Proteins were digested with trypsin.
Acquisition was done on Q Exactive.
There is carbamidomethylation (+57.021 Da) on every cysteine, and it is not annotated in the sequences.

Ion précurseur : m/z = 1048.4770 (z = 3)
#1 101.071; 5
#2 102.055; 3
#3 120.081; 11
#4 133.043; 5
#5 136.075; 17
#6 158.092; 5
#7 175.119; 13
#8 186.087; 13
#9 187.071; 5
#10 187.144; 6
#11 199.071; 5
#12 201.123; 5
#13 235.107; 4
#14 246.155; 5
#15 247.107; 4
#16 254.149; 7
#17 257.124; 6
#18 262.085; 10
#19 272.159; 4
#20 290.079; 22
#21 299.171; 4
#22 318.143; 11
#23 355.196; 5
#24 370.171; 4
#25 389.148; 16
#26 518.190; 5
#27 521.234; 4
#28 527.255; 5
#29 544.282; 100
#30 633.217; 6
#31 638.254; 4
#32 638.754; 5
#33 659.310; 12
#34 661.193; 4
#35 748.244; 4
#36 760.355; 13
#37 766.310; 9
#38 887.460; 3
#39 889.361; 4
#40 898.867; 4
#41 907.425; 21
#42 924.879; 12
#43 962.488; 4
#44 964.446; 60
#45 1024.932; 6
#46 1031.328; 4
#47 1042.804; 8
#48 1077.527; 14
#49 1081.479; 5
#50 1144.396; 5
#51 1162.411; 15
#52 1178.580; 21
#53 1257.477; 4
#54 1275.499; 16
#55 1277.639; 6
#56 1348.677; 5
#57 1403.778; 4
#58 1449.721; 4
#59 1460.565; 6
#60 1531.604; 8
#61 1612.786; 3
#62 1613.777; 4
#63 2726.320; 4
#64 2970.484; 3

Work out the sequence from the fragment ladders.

In neutral form, the 3+ precursor at m/z 1048.4770 has a mass of 3142.409 Da.

y-ion series, C-terminus onward, starting at 19.018 (water plus a proton):
y1 175.119: +156.101 = R
y2 246.155: +71.036 = A
y 544.282: +298.127 = an unassigned stretch
y 659.310: +115.028 = D
y 760.355: +101.045 = T
y 907.425: +147.070 = F
y 964.446: +57.021 = G
y 1077.527: +113.081 = L/I
y 1178.580: +101.053 = T
y 1277.639: +99.059 = V
y 1348.677: +71.038 = A
y 1449.721: +101.044 = T
y 1612.786: +163.065 = Y
What remains between the final y ion and the whole peptide (MH+)? 1530.63 = an unassigned stretch

Take a proton (1.007) as the start and read the b series from the N-terminus:
b2 290.079: +289.072 = a gap that could be C(+57.02) + E
b3 389.148: +99.069 = V
b4 518.190: +129.042 = E
b5 633.217: +115.027 = D
b6 748.244: +115.027 = D
b 1162.411: +414.167 = an unassigned stretch
b 1275.499: +113.088 = L/I
b 1460.565: +185.066 = a gap that could be A + N, or G + Q
b 1531.604: +71.039 = A

Sequence with mass gaps: {289.072}VEDD{414.167}L{185.066}AYTAVTLGFTD{298.127}AR. L = Leu or Ile.

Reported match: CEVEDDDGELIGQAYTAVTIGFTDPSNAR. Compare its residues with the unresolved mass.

C[+57.0215]E weighs 289.073, for the gap of 289.072.
DGEL weighs 414.175, for the gap of 414.167.
GQ weighs 185.080, for the gap of 185.066.
PSN weighs 298.128, for the gap of 298.127.
Peptide mass: 3142.404 Da (calculated).

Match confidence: 99%
Assignments:
101.071,imm. Q
102.055,imm. E
120.081,imm. F
133.043,a1
136.075,imm. Y
158.092,y1-NH3
175.119,y1
186.087,internal-GQ
187.071,internal-GE
201.123,internal-VT
235.107,internal-AY
246.155,y2
254.149,internal-TAV-H2O
257.124,internal-GQA
262.085,a2
272.159,internal-TAV
290.079,b2
299.171,internal-IGQ
370.171,internal-PSNA
389.148,b3
518.190,b4
527.255,y5-NH3
544.282,y5
633.217,b5
659.310,y6
748.244,b6
760.355,y7
907.425,y8
964.446,y9
1031.328,b9-H2O
1042.804,precursor-NH3+++
1077.527,y10
1144.396,b10-H2O
1162.411,b10
1178.580,y11
1257.477,b11-H2O
1275.499,b11
1277.639,y12
1348.677,y13
1449.721,y14
1460.565,b13
1531.604,b14
1612.786,y15
1613.777,y15 isotope